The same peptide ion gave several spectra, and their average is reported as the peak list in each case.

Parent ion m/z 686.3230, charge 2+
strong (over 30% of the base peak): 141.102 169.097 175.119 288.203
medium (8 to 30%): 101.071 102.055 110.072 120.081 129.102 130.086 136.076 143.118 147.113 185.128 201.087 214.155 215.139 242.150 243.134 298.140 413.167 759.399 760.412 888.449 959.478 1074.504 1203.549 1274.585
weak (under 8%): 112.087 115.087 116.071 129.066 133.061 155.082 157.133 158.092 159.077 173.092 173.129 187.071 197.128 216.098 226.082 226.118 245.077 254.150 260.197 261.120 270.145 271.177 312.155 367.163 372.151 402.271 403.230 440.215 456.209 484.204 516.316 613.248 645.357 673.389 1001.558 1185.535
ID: PAEDAENELDIR
Match probability: 99%
Elemental formula: C56H90N16O24 | Cleavages seen: 11 of 11 | Organism: Escherichia coli | Order not shown by the fragments: none
Peak labels:
imm(E): 102.055
imm(R-NH3): 112.087
a2: 141.102
y1-NH3: 158.092
int DA-CO: 159.077
b2: 169.097
int AE-CO: 173.092
y1: 175.119
int DA: 187.071
int AE: 201.087
int EL-CO: 215.139
int EL: 243.134
int ED: 245.077
a3: 270.145
y2-NH3: 271.177
y2: 288.203
b3: 298.140
y3: 403.230
b4: 413.167
a5: 456.209
b5: 484.204
y4: 516.316
b6: 613.248
y5: 645.357
y6: 759.399
y6 13C: 760.412
y7: 888.449
y8: 959.478
y9: 1074.504
y10-H2O: 1185.535
y10: 1203.549
y11: 1274.585

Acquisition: Organism of origin: Escherichia coli. Acquired with HCD fragmentation.